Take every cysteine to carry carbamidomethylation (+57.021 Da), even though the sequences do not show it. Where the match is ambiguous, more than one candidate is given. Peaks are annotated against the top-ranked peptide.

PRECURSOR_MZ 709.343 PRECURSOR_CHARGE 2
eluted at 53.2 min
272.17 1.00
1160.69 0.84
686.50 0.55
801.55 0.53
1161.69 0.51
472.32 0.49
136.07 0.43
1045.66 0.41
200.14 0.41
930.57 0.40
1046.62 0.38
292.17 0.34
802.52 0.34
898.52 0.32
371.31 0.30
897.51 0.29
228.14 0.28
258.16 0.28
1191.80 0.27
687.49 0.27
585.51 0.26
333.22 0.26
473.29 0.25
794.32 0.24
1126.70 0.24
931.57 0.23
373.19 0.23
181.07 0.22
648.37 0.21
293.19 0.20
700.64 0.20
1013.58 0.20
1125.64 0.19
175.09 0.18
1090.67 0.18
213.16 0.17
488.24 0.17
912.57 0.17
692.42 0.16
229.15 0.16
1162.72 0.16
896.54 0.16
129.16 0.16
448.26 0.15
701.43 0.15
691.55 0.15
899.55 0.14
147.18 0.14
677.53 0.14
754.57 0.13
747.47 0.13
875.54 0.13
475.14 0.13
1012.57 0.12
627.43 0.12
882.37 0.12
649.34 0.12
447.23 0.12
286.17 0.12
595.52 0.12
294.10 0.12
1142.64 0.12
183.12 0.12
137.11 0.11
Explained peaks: 175.09 y1 | 272.17 y2 | 371.31 y3 | 472.32 y4 | 585.51 y5 | 686.50 y6 | 801.55 y7 | 930.57 y8 | 1045.66 y9 | 1160.69 y10 | 258.16 b3 | 373.19 b4 | 488.24 b5 | 912.57 y8-H2O | 1142.64 y10-H2O | 700.64 precursor-H2O 2+ | 687.49 y6 isotope | 802.52 y7 isotope | 931.57 y8 isotope | 1161.69 y10 isotope
Rank 1: SGLDDEDTLTVPR
Conf.: near certain, 99%
Alternative assignments: none
Modified residues: none; Calculated monoisotopic mass: 1416.6733 Da; Explained intensity: 47%; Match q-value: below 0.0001; From protein: Apicomplexan specific coiled coil protein (TGME49_269330, A0A125YPX2); Residues the ladder does not order: S1-L3

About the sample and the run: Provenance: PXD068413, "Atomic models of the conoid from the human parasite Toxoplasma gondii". Biological source: Toxoplasma gondii. Protease for the digest: trypsin. Instrument = Orbitrap Eclipse. Expect fragment mass errors of up to 0.5 m/z.